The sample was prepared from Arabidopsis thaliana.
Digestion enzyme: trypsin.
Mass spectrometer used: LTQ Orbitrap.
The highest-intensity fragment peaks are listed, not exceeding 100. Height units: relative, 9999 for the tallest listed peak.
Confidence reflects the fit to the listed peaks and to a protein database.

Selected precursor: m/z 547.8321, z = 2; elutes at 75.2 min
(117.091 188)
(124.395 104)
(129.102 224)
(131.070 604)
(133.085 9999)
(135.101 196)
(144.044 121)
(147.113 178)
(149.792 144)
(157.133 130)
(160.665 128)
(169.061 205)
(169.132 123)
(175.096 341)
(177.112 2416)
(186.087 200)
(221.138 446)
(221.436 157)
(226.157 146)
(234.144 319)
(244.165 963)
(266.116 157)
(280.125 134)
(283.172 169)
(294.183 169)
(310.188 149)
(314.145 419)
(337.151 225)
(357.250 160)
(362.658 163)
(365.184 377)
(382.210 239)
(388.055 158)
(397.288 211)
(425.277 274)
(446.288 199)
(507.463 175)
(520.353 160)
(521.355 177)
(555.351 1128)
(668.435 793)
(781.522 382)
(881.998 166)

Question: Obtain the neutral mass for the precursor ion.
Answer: 1093.650 Da, which is the difference m/z − 1.00728 multiplied by 2.

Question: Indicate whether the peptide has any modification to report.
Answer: No, there is none to report.

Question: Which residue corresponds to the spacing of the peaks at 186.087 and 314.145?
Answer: The gap comes to 128.058. The residue that fits is glutamine (Q), residue mass 128.059.

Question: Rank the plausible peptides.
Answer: {"ANQILPTIPK": 0.99}

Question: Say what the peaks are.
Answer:
129.102: y1-H2O+
147.113: y1+
169.061: b2-NH3+
186.087: b2+
226.157: y2-H2O+
244.165: y2+
314.145: b3+
357.250: y3+
446.288: y8-H2O++
555.351: y5+
668.435: y6+
781.522: y7+

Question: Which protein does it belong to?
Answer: Coatomer subunit beta'-3 (At3g15980, Q8L828), residues 607 to 616; number of other genes with the same peptide: 2.

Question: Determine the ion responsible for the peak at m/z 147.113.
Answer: Ion y1+ is the peak at m/z 147.113: the last residue (K), charge 1+.

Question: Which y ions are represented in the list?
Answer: y1, y2, y3, y5, y6 and y7.